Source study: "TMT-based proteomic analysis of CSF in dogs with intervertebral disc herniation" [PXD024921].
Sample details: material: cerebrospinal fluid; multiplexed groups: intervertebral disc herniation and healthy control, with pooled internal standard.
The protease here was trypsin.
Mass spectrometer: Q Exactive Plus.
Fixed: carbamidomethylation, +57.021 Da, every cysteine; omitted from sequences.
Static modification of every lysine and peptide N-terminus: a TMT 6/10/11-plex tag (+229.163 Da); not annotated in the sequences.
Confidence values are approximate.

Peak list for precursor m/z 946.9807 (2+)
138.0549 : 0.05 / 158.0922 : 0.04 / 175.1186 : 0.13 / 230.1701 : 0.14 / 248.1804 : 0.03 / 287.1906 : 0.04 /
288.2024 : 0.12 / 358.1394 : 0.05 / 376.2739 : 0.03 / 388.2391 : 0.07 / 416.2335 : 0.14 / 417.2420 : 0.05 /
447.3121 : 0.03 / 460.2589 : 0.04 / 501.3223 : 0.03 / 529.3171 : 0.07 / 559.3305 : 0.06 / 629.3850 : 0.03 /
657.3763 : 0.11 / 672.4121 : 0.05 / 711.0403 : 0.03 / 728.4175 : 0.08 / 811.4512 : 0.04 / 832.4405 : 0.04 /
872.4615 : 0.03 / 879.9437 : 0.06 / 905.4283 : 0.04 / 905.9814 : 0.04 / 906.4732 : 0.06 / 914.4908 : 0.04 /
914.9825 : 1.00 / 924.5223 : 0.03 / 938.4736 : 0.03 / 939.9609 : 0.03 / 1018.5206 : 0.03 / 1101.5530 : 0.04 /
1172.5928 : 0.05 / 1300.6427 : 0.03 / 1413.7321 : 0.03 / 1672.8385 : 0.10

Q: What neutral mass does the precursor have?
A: The expression (m/z − 1.00728) × 2 evaluates to 1891.947 Da.

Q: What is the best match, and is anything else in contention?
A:
- GELQAM(+15.99)LGQSSEELR (confidence 99%)

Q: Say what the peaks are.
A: 914.9825 (precursor-CH4SO(2+)); 416.2335 (b2); 230.1701 (tag ion); 175.1186 (y1); 288.2024 (y2); 657.3763 (b4); 728.4175 (b5); 388.2391 (a2); 529.3171 (b3); 417.2420 (y3); 1172.5928 (y11-CH4SO); 287.1906 (b1); 811.4512 (b6-CH4SO); 905.4283 (y8); 1101.5530 (y10-CH4SO); 158.0922 (y1-NH3); 629.3850 (a4); 1300.6427 (y12-CH4SO); 1413.7321 (y13-CH4SO); 501.3223 (a3); 938.4736 (precursor-NH3(2+)); 1018.5206 (y9)

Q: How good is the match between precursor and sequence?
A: Error -2.3 ppm vs. calculated m/z 946.9829.